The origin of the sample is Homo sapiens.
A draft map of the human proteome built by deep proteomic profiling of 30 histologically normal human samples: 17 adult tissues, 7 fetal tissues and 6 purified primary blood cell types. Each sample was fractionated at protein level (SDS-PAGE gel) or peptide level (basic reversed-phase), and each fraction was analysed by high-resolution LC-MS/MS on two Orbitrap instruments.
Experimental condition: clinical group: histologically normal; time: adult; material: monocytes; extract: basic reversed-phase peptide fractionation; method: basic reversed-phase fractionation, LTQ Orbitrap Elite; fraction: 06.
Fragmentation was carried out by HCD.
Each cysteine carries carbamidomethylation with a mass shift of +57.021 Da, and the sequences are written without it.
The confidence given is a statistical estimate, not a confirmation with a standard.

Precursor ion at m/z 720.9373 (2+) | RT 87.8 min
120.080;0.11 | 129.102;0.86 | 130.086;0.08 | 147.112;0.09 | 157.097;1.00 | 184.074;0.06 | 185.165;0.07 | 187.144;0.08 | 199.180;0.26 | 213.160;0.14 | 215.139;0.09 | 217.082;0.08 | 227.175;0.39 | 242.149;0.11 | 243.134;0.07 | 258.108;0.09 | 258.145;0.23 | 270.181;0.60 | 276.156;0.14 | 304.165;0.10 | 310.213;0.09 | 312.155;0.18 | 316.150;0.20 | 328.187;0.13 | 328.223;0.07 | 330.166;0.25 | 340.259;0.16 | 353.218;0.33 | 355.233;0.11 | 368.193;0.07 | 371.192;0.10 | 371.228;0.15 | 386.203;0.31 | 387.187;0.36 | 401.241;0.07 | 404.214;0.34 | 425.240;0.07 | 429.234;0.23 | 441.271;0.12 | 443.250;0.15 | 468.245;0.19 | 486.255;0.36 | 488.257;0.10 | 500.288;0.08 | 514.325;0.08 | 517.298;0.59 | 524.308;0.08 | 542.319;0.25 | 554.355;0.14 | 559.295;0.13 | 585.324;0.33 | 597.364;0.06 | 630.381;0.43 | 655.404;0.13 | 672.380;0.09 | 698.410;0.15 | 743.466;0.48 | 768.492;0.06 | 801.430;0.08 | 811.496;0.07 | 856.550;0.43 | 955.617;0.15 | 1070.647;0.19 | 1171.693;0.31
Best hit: (carb)-LLTDVLLLLQEK
Confidence: 99%
Lower-ranked matches: nothing close
PTMs: carbamylation on the N-terminus | Molecular formula: C66H117N15O20 | Calculated monoisotopic mass: 1439.8599 Da | Precursor error: +0.1 ppm | Bond coverage: 11 of 11 | Residues the ladder does not order: none
Matched peaks:
- a1, 129.102
- y1-NH3, 130.086
- y1, 147.112
- b1, 157.097
- VL-CO internal, 185.165
- LT-CO internal, 187.144
- LL-CO internal, 199.180
- VL internal, 213.160
- LT internal, 215.139
- TD internal, 217.082
- LL internal, 227.175
- LQ internal, 242.149
- QE internal, 258.108
- y2-H2O, 258.145
- b2, 270.181
- y2, 276.156
- LTD-H2O internal, 312.155
- TDV internal, 316.150
- DVL internal, 328.187
- LTD internal, 330.166
- LLL internal, 340.259
- b3-H2O, 353.218
- LLQ internal, 355.233
- LQE internal, 371.192
- b3, 371.228
- y3-H2O, 386.203
- y3-NH3, 387.187
- y3, 404.214
- LTDV internal, 429.234
- DVLL internal, 441.271
- b4-H2O, 468.245
- b4, 486.255
- y4, 517.298
- b5, 585.324
- y5, 630.381
- b6, 698.410
- y6, 743.466
- b7, 811.496
- y7, 856.550
- y8, 955.617
- y9, 1070.647
- y10, 1171.693